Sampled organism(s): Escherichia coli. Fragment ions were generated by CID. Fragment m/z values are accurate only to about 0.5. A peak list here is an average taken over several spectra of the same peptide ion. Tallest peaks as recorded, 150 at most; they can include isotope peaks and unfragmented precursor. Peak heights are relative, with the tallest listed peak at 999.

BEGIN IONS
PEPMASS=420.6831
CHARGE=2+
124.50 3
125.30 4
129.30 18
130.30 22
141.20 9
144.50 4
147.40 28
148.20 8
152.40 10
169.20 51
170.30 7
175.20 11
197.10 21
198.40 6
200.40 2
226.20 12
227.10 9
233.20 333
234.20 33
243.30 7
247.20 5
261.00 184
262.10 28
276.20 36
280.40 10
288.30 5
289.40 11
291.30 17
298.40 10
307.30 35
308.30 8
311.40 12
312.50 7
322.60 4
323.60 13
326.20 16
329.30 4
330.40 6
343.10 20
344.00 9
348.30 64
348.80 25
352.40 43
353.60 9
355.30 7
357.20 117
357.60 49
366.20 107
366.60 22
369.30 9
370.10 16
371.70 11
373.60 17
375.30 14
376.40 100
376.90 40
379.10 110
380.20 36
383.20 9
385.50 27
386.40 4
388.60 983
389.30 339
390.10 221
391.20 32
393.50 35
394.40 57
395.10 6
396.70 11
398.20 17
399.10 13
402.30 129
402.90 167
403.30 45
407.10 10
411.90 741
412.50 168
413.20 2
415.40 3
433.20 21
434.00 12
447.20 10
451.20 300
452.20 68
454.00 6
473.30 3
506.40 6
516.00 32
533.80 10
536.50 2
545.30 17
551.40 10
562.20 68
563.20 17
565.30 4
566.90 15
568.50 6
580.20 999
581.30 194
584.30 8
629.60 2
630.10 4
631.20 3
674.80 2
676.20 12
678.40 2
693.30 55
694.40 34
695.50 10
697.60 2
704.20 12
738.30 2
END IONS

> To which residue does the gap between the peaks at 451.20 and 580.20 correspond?
A gap of 129.00 fits glutamate (E), residue mass 129.04.

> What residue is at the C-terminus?
The residue is lysine (K).

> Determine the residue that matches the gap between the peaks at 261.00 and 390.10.
Gap 129.10: glutamate (E), residue mass 129.04.

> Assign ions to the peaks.
- 233.20: a(2)
- 261.00: b(2)
- 390.10: b(3)
- 391.20: b(3) iso1
- 411.90: precursor-H2O 2+
- 433.20: y(4)-H2O
- 451.20: y(4)
- 452.20: y(4) iso1
- 562.20: y(5)-H2O
- 563.20: y(5)-H2O iso1
- 580.20: y(5)
- 581.30: y(5) iso1
- 693.30: y(6)

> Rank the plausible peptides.
- M[+15.9949]IEGSC[+57.0215]K (0.99)